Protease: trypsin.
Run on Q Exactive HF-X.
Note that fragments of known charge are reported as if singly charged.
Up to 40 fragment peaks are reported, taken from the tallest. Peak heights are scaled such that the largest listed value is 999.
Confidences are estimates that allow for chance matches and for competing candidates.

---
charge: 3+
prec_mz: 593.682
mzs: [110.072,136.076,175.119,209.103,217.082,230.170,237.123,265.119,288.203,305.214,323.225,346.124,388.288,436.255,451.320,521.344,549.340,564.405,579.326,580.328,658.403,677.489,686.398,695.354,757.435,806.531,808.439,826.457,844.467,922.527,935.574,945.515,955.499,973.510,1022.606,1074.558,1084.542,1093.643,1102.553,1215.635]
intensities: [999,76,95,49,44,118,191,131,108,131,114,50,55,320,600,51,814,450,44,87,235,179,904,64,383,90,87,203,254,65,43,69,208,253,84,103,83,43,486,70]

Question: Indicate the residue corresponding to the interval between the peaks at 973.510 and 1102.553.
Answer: Subtraction gives 129.043, which matches the residue mass of glutamate (E) (129.043).

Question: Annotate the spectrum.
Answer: 110.072 immonium H; 686.398 b3; 549.340 b2; 451.320 y1; 1102.553 b7; 564.405 y2; 757.435 b4; 436.255 b1; 844.467 b5; 973.510 b6; 658.403 a3; 955.499 b6-18; 826.457 b5-18; 677.489 y3; 305.214 tag ion; 1074.558 a7; 806.531 y4; 1022.606 y6; 1084.542 b7-18; 1215.635 b8; 945.515 a6; 521.344 a2; 346.124 internal-SEE; 209.103 internal-HA; 217.082 internal-SE; 1093.643 y7; 935.574 y5

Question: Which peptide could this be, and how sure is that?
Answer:
1. [+304.2071]-MLHASEELLK[+304.2071]	99%